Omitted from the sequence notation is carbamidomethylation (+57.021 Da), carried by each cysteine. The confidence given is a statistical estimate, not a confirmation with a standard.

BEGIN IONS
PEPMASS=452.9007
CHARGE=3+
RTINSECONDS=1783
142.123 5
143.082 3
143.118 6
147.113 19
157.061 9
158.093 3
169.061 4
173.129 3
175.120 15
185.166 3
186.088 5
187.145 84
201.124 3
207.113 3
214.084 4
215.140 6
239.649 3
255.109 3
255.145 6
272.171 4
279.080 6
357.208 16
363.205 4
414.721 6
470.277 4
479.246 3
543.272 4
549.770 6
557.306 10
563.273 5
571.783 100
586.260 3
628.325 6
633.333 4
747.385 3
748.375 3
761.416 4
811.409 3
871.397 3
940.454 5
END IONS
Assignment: TIGQEDRPSTPR
Assignment confidence: 99%
Monoisotopic mass: 1355.6793 Da | Mass error: +0.7 ppm | Explained intensity: 73% | Bond coverage: 8 of 11 | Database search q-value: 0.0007 | Measured neutral mass: 1355.680 Da | Residues whose order the peaks leave open: G3-Q4, P8-T10
What each peak is: 158.093 y1-NH3; 175.120 y1; 186.088 internal GQ; 187.145 a2; 215.140 b2; 255.145 y2-NH3; 272.171 y2; 357.208 y6++; 414.721 y7++; 479.246 y8++; 543.272 b10++; 557.306 y5; 563.273 y10-NH3++; 571.783 y10++; 628.325 y11++; 811.409 y7-NH3; 940.454 y8-NH3

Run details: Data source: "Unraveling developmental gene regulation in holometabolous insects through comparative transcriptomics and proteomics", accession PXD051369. Sample species: Bombyx mori. Proteolysis: trypsin. Acquisition: HCD on Orbitrap Exploris 480.